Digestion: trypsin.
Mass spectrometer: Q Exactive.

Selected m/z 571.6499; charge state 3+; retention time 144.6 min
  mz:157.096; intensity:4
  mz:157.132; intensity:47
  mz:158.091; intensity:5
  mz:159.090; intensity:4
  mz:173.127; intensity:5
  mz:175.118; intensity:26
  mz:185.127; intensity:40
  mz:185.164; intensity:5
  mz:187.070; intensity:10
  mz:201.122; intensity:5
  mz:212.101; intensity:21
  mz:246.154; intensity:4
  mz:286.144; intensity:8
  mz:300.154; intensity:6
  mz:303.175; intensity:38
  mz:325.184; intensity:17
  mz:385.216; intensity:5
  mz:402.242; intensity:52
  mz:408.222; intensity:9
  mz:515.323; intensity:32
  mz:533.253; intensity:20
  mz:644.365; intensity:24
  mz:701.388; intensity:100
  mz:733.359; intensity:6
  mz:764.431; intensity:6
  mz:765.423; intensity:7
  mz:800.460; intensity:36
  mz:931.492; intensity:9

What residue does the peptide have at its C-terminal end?
Arginine, i.e. R.

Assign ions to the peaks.
175.118 is y1, 246.154 is y2, 303.175 is y3, 402.242 is y4, 515.323 is y5, 644.365 is y6, 701.388 is y7, 800.460 is y8, 931.492 is y9, 185.127 is b2, 158.091 is y1-NH3, 286.144 is y3-NH3, 385.216 is y4-NH3, 764.431 is b8-H2O, 157.132 is a2, 157.096 is VG internal, 187.070 is GE internal, 212.101 is PN internal, 300.154 is GEL internal, 325.184 is PNL internal

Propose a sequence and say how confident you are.
- AIAPNLTTMVGELVGAR - 0.99

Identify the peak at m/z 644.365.
The annotation at m/z 644.365 is y6, which stands for the last 6 residues (ELVGAR), charge 1+.